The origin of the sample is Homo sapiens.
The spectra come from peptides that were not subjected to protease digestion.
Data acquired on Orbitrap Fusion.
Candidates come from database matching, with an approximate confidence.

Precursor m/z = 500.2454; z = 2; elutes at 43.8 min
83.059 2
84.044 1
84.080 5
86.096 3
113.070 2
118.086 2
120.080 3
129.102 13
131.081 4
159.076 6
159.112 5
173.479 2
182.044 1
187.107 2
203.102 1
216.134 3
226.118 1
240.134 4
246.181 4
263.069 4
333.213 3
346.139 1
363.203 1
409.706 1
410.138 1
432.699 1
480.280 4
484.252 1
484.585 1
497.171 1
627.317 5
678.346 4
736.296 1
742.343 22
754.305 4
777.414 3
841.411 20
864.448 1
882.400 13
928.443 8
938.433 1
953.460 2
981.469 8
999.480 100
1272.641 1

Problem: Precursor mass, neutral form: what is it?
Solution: M = (m/z − 1.00728) × 2 = 998.476 Da.

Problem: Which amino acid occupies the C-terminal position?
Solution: Valine, symbol V.

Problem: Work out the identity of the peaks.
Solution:
ion	m/z
parent	999.480
y(6)	742.343
y(7)	841.411
b(8)	882.400
y(8)	928.443
b(2)	159.076
y(5)	627.317
immonium K-NH3	84.080
y(2)	246.181
a(2)	131.081
y(6)-CH4SO	678.346
b(7)	754.305
b(3)-H2O	240.134
y(4)	480.280
y(3)	333.213
immonium F	120.080
y(7)-CH4SO	777.414
y(1)	118.086
int(DM[+15.9949]F)	410.138
y(8)-CH4SO	864.448
b(8)-H2O^2+	432.699
b(7)-H2O	736.296
int(FSK)	363.203
int(DM[+15.9949]FS)	497.171

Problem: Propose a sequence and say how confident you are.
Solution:
1. ASVDM[+15.9949]FSKV [99%]